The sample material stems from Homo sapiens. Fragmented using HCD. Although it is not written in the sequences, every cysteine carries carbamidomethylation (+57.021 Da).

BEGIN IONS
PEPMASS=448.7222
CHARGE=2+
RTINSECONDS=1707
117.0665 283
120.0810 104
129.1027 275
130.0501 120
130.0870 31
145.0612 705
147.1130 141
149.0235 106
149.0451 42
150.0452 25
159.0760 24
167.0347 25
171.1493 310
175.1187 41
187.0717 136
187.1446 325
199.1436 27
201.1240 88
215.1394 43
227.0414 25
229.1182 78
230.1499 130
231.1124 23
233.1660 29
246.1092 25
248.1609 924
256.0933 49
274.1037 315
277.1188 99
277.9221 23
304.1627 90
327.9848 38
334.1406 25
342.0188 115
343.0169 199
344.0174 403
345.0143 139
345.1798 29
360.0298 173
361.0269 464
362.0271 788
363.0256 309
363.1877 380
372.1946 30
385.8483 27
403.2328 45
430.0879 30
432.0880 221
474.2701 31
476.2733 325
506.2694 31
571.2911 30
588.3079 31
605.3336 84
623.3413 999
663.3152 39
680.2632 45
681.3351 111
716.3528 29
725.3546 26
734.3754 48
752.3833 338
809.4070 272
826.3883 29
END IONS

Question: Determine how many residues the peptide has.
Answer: Residue count: 8.

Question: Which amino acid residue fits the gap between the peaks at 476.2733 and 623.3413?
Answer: Gap: 147.0680 | Match: phenylalanine (F) | Residue mass: 147.0684

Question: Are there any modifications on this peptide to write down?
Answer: No, nothing to report.

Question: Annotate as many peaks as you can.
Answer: 147.1130 [y1 +K], 248.1609 [y2 +T], 363.1877 [y3 +D], 476.2733 [y4 +L], 623.3413 [y5 +F], 752.3833 [y6 +E], 809.4070 [y7 +G], 145.0612 [b2 +SG], 274.1037 [b3 +E], 129.1027 [y1-H2O], 130.0870 [y1-NH3], 230.1499 [y2-H2O], 345.1798 [y3-H2O], 605.3336 [y5-H2O], 734.3754 [y6-H2O], 256.0933 [b3-H2O], 117.0665 [a2], 246.1092 [a3], 159.0760 [GE-CO internal], 187.0717 [GE internal], 201.1240 [LD-CO internal], 229.1182 [LD internal], 277.1188 [EF internal], 334.1406 [GEF internal], 120.0810 [F immonium]

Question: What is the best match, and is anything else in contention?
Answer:
1. SGEFLDTK	almost certain